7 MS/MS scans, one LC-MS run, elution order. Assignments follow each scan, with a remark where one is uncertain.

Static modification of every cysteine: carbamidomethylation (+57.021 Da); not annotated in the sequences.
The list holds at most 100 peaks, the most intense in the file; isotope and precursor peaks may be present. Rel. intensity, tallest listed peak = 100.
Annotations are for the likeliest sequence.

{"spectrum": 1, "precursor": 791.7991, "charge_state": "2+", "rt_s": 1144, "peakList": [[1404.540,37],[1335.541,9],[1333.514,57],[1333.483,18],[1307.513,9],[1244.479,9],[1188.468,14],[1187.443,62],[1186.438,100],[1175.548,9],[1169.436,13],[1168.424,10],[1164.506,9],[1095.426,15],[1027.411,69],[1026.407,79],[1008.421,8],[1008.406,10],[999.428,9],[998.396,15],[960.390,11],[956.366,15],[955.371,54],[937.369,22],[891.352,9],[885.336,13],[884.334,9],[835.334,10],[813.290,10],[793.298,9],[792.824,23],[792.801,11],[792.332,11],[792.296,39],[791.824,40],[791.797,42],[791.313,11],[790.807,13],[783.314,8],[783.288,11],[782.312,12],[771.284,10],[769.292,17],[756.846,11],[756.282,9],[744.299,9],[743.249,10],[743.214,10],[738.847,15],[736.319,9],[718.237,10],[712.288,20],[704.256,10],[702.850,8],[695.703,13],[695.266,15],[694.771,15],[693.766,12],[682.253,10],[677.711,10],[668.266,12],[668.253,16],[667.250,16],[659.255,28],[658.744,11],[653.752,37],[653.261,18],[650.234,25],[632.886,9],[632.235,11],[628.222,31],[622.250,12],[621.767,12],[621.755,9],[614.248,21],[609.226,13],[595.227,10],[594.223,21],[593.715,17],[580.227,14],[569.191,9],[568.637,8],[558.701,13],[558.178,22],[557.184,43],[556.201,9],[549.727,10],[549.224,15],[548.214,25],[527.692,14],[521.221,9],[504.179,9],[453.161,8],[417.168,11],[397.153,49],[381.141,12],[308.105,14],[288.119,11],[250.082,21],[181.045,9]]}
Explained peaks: 250.082 = y_2 | 397.153 = y_3 | 557.184 = y_4 | 628.222 = y_5 | 813.290 = y_7 | 756.282 = y_13²⁺ | 288.119 = b_3 | 417.168 = b_4 | 884.334 = b_8 | 955.371 = b_9 | 1026.407 = b_10 | 1186.438 = b_11 | 593.715 = b_11²⁺ | 1333.514 = b_12 | 667.250 = b_12²⁺ | 1404.540 = b_13 | 704.256 = y_12-NH3²⁺ | 937.369 = b_9-H2O | 1008.406 = b_10-H2O | 1168.424 = b_11-H2O | 1169.436 = b_11-NH3 | 658.744 = b_12-NH3²⁺ | 693.766 = b_13-H2O²⁺ | 783.288 = prec-NH3²⁺ | 791.797 = prec²⁺ | 308.105 = int(CF) | 792.296 = prec²⁺ 13C | 792.801 = prec²⁺ 13C2 | 793.298 = prec²⁺ 13C3 | 1027.411 = b_10 13C | 1187.443 = b_11 13C
Putative peptide: ASEEDHTNAACFAC (confidence 0.99)
Chemical formula: C62H91N19O26S2
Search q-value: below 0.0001
Neutral mass: 1581.584 Da
Order taken from the database: S2-E3, D5-T7

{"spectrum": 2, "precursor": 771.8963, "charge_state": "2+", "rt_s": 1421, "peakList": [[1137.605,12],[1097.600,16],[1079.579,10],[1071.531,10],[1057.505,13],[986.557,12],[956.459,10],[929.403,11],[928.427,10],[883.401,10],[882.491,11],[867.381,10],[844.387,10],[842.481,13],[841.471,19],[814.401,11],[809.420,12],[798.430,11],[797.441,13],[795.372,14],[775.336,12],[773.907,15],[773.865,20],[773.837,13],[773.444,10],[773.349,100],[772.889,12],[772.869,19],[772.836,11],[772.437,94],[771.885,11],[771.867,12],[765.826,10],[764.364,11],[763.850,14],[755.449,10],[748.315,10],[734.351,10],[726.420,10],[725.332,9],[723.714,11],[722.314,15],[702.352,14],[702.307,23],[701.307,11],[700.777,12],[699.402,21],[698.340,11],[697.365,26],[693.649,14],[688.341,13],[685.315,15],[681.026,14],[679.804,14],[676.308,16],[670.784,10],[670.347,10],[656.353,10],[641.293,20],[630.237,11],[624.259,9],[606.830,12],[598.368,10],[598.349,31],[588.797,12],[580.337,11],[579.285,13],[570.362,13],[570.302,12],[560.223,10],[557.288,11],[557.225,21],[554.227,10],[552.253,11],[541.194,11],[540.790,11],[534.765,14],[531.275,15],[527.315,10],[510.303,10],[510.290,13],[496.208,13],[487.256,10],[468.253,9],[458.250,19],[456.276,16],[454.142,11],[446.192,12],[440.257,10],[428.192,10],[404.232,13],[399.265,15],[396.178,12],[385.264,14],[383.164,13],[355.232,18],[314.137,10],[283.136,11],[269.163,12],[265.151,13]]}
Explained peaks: 446.192 = y_5 | 702.307 = y_7 | 844.387 = y_9 | 355.232 = b_3 | 456.276 = b_4 | 527.315 = b_5 | 598.349 = b_6 | 699.402 = b_7 | 841.471 = b_9 | 1097.600 = b_11 | 557.225 = y_6-NH3 | 928.427 = y_10-NH3 | 510.290 = b_5-NH3 | 580.337 = b_6-H2O | 1079.579 = b_11-H2O | 1137.605 = b_12-NH3 | 842.481 = b_9 13C
Putative peptide: LLQTAATAAQQGGQAN (confidence 0.60)
Neutral mass: 1541.778 Da

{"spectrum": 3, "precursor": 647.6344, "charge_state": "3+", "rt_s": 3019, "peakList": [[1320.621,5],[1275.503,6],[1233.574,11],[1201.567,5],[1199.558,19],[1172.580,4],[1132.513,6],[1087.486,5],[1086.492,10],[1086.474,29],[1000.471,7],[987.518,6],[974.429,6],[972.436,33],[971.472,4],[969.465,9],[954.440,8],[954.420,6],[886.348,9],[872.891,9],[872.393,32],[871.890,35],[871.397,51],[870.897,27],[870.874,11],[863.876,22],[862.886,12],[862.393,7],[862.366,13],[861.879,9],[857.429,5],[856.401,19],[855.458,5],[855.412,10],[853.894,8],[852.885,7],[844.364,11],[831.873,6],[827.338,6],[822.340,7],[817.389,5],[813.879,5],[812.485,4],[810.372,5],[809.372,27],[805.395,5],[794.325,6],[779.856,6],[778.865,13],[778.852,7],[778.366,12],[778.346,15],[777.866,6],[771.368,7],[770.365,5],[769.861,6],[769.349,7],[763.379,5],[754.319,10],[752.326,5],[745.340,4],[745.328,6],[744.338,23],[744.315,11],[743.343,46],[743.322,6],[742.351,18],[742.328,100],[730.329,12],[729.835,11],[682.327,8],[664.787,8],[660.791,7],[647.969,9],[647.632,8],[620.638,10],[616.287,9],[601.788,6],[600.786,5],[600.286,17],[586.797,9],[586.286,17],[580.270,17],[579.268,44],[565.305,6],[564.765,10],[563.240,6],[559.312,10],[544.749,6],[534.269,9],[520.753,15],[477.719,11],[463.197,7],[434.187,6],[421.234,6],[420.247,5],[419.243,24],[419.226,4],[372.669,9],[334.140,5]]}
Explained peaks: 419.243 = y_3 | 579.268 = y_4 | 742.328 = y_5 | 855.412 = y_6 | 969.465 = y_7 | 1132.513 = y_8 | 1233.574 = y_9 | 1320.621 = y_10 | 660.791 = y_10²⁺ | 777.866 = y_12²⁺ | 870.897 = y_14²⁺ | 809.372 = b_8 | 972.436 = b_9 | 1086.492 = b_10 | 1199.558 = b_11 | 600.286 = b_11²⁺ | 769.349 = y_12-NH3²⁺ | 861.879 = y_14-H2O²⁺ | 862.393 = y_14-NH3²⁺ | 954.440 = b_9-H2O | 477.719 = b_9-H2O²⁺ | 647.632 = prec³⁺ | 420.247 = y_3 13C | 580.270 = y_4 13C | 600.786 = b_11²⁺ 13C | 647.969 = prec³⁺ 13C | 810.372 = b_8 13C | 871.397 = y_14²⁺ 13C
Putative peptide: SLDAPHSTYNLYCPFR (confidence 0.99)
Chemical formula: C87H125N23O26S
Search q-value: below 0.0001
Neutral mass: 1939.881 Da
Order taken from the database: S1-L2, D3-A4, P5-H6, P14-R16

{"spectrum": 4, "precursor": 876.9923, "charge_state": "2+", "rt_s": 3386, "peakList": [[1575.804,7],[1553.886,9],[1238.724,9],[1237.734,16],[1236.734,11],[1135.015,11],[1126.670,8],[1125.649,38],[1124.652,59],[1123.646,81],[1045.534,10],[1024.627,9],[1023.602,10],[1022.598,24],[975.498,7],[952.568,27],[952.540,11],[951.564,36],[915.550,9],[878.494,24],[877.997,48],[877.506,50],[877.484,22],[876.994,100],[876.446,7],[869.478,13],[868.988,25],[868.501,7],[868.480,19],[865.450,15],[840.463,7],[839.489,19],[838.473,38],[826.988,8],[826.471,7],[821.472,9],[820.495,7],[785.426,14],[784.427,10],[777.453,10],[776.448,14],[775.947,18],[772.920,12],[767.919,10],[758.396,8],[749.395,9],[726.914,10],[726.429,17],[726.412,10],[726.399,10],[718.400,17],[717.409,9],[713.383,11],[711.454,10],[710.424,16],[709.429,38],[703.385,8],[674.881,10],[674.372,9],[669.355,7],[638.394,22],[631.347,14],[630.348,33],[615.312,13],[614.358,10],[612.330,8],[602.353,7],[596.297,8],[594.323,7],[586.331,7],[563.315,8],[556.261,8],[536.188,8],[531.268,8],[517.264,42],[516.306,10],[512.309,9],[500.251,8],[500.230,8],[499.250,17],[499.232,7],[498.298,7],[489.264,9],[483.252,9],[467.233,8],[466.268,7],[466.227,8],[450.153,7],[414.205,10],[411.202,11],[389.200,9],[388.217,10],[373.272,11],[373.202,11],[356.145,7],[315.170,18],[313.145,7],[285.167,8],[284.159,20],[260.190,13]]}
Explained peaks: 638.394 = y_5 | 709.429 = y_6 | 838.473 = y_7 | 951.564 = y_8 | 1022.598 = y_9 | 1123.646 = y_10 | 1236.734 = y_11 | 726.412 = y_13²⁺ | 775.947 = y_14²⁺ | 826.471 = y_15²⁺ | 389.200 = b_4 | 517.264 = b_5 | 630.348 = b_6 | 674.372 = y_12-NH3²⁺ | 717.409 = y_13-H2O²⁺ | 284.159 = b_3-H2O | 499.250 = b_5-H2O | 500.230 = b_5-NH3 | 612.330 = b_6-H2O | 713.383 = b_7-H2O | 784.427 = b_8-H2O | 489.264 = a_5 | 602.353 = a_6 | 868.480 = prec-NH3²⁺ | 876.994 = prec²⁺ | 500.251 = b_5-H2O 13C | 631.347 = b_6 13C | 726.914 = y_13²⁺ 13C | 776.448 = y_14²⁺ 13C | 868.988 = prec-NH3²⁺ 13C | 952.568 = y_8 13C | 1023.602 = y_9 13C | 1124.652 = y_10 13C | 1125.649 = y_10 13C2 | 1237.734 = y_11 13C
Putative peptide: TTVSQITAIEAQHLLK (confidence 0.99)
Chemical formula: C77H133N21O25
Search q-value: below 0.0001
Neutral mass: 1751.970 Da
Order taken from the database: Q12-K16

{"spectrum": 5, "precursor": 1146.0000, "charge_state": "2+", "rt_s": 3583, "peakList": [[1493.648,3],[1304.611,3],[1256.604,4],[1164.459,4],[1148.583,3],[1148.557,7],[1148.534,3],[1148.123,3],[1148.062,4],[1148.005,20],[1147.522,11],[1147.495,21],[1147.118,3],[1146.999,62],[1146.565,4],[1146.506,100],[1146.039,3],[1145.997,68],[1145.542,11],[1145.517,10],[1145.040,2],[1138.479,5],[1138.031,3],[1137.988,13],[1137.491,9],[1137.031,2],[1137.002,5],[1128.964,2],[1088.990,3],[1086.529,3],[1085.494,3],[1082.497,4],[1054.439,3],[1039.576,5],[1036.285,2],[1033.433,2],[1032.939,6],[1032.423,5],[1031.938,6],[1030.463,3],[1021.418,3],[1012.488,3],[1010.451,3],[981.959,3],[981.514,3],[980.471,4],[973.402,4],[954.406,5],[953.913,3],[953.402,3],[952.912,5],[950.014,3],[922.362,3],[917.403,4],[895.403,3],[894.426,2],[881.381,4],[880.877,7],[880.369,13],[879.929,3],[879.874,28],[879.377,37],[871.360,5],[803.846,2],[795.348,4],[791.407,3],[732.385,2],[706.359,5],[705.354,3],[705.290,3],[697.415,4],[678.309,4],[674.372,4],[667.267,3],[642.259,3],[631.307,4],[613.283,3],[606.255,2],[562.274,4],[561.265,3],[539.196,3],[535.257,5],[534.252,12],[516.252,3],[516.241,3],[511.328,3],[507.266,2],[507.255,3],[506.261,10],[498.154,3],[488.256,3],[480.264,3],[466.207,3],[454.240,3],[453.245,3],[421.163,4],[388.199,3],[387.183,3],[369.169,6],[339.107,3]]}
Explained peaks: 562.274 = y_4 | 1164.459 = y_9 | 879.377 = y_15²⁺ | 952.912 = y_16²⁺ | 1031.938 = y_18²⁺ | 387.183 = b_4 | 534.252 = b_5 | 631.307 = b_6 | 516.241 = b_5-H2O | 506.261 = a_5 | 1137.002 = prec-H2O²⁺ | 1137.491 = prec-NH3²⁺ | 1145.997 = prec²⁺ | 507.266 = a_5 13C | 535.257 = b_5 13C | 879.874 = y_15²⁺ 13C | 880.369 = y_15²⁺ 13C2 | 880.877 = y_15²⁺ 13C3 | 1137.988 = prec-NH3²⁺ 13C | 1146.506 = prec²⁺ 13C | 1146.999 = prec²⁺ 13C2 | 1147.495 = prec²⁺ 13C3
Putative peptide: DLTGFPGPLNDQDN(+0.98)EDCINR (confidence 0.60); DLTGFPGPLNDQ(+0.98)DNEDCINR (confidence 0.15); DLTGFPGPLNDQDNEDCIN(+0.98)R (confidence 0.05)
Neutral mass: 2289.985 Da

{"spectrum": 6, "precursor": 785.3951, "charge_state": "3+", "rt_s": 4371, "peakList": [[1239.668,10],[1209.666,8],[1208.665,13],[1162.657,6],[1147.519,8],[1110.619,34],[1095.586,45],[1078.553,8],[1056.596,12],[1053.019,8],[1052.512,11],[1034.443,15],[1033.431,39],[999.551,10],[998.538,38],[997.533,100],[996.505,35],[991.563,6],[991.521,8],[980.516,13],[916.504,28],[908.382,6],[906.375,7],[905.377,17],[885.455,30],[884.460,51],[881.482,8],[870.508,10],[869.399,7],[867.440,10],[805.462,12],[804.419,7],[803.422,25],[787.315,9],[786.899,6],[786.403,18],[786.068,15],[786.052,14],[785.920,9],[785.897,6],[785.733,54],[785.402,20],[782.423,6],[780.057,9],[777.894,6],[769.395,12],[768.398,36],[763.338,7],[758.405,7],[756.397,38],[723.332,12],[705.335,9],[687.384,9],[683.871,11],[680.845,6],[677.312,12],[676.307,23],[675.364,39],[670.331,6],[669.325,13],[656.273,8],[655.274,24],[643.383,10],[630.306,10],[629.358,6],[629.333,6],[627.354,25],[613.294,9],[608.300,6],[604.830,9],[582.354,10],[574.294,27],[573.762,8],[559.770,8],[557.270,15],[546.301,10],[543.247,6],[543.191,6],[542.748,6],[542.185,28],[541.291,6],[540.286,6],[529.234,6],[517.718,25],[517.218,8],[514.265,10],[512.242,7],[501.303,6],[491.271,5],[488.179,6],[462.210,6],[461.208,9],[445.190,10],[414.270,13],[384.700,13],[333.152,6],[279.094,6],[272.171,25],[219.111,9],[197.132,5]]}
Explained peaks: 540.286 = y_4 | 669.325 = y_5 | 768.398 = y_6 | 384.700 = y_6²⁺ | 881.482 = y_7 | 996.505 = y_8 | 1095.586 = y_9 | 1208.665 = y_10 | 604.830 = y_10²⁺ | 782.423 = y_13²⁺ | 1052.512 = y_17²⁺ | 529.234 = b_4 | 676.307 = b_5 | 905.377 = b_7 | 1033.431 = b_8 | 517.218 = b_8²⁺ | 573.762 = b_9²⁺ | 630.306 = b_10²⁺ | 1078.553 = y_9-NH3 | 670.331 = y_5 13C | 677.312 = b_5 13C | 769.395 = y_6 13C | 906.375 = b_7 13C | 1034.443 = b_8 13C | 1053.019 = y_17²⁺ 13C | 1209.666 = y_10 13C
Putative peptide: HIDYFN(+0.98)NQIIVDLVEQQHK (confidence 0.75); HIDYFNN(+0.98)QIIVDLVEQQHK (confidence 0.20)
Neutral mass: 2353.163 Da

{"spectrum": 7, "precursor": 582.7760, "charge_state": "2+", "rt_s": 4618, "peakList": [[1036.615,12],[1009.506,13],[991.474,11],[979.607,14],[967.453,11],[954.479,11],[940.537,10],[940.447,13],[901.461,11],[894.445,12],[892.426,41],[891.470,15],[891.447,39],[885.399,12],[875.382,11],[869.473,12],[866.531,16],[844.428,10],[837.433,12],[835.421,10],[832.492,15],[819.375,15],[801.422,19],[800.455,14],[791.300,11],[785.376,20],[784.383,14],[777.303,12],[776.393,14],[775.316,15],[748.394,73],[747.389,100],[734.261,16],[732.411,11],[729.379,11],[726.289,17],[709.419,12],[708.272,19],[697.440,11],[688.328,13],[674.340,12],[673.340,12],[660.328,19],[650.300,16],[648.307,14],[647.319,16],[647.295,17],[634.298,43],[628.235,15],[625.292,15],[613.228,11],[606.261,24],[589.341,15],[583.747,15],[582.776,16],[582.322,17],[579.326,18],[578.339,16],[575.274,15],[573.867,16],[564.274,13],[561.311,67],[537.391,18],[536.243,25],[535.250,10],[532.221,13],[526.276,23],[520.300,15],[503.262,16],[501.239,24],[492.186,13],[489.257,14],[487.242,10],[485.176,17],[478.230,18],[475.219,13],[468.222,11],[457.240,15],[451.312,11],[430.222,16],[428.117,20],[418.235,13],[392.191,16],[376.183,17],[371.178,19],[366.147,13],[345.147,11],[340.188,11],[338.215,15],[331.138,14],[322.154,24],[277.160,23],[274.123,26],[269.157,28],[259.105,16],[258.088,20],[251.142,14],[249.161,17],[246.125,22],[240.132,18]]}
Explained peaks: 269.157 = y_2 | 634.298 = y_5 | 747.389 = y_6 | 891.447 = y_8 | 274.123 = b_2 | 331.138 = b_3 | 729.379 = y_6-H2O | 660.328 = b_6-H2O | 991.474 = b_9-H2O | 246.125 = a_2 | 582.776 = prec²⁺ | 748.394 = y_6 13C
Putative peptide: CLGSLFSMLH (confidence 0.99)
Chemical formula: C51H81N13O14S2
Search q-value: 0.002
Neutral mass: 1163.537 Da
Order taken from the database: C1-L2, F6-M8, L9-H10

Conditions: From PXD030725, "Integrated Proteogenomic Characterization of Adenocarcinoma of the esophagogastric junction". The analysed material came from Homo sapiens. The sample: material: esophagogastric junction tissue. Enzyme: trypsin. Source instrument: autoflex.